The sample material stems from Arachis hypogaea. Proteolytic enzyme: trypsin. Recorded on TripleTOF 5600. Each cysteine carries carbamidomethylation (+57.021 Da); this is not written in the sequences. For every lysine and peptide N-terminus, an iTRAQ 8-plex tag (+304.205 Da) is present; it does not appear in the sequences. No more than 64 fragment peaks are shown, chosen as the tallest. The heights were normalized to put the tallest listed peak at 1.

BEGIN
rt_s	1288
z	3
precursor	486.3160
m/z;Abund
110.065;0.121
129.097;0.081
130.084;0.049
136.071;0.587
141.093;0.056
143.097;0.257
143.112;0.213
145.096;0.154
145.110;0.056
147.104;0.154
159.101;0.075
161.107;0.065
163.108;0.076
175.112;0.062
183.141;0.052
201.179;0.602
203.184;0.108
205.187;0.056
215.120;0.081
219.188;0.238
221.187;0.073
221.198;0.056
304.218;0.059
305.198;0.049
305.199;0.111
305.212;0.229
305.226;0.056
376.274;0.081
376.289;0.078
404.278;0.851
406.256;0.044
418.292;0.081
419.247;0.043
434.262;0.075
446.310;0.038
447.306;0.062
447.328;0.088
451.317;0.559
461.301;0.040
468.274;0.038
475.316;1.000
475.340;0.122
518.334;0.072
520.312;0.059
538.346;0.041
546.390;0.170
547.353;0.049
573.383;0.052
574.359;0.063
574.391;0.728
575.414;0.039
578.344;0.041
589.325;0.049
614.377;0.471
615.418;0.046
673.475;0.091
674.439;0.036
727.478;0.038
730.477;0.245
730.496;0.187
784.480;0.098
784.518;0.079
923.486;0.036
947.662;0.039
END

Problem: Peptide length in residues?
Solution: It contains 8 residues.

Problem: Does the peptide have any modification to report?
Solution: Nope.

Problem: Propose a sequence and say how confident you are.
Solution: VAVVGIYK
Chance of being right: 0.99
Other candidates: n/a

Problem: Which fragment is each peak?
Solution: 451.317 is y1, 614.377 is y2, 727.478 is y3, 784.480 is y4, 404.278 is b1, 475.316 is b2, 574.391 is b3, 730.477 is b5, 376.289 is a1, 447.328 is a2, 546.390 is a3, 305.212 is whole tag

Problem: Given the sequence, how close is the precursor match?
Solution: Theoretical m/z = 486.3164, thus error = -0.9 ppm.

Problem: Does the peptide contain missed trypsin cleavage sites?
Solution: None.

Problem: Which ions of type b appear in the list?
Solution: b1, b2, b3 and b5.